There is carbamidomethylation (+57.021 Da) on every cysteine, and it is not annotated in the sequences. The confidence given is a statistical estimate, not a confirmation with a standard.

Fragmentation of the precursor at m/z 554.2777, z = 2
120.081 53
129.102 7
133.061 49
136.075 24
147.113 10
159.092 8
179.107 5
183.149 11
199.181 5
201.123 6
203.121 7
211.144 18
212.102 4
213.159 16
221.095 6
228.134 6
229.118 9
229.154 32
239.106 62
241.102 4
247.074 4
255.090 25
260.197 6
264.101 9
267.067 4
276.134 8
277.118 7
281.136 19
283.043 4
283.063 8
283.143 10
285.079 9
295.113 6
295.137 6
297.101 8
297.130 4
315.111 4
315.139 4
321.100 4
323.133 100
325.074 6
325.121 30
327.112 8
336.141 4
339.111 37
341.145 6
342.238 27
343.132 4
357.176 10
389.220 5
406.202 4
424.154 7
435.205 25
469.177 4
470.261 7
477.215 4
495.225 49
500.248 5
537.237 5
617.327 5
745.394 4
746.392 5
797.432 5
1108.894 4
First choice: VEQLFQVMN
P(correct): 90%
Modifications: none; Elemental formula: C49H78N12O15S; Theoretical neutral mass: 1106.5430 Da; Precursor error: -2.0 ppm; Share of listed intensity explained: 18%; Bonds covered: 7 of 8; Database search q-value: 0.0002; Taxon: Homo sapiens; Measured neutral mass: 1106.541 Da; Termini: one end was not made by the enzyme
Annotation:
120.081,F immonium
133.061,y1
201.123,a2
229.118,b2
247.074,y2-NH3
264.101,y2
357.176,b3
470.261,b4
617.327,b5
745.394,b6

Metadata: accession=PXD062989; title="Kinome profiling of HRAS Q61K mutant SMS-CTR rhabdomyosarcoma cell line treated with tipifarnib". Organism of origin: Homo sapiens. Conditions of this sample: strain: SMS-CTR; material: rhabdomyosarcoma cell line; genotype: HRAS Q61K mutant; extract: multiplexed kinase inhibitor bead enrichment. Proteins were subjected to digestion with trypsin. For these measurements the instrument was Q Exactive HF and fragmentation was done by HCD.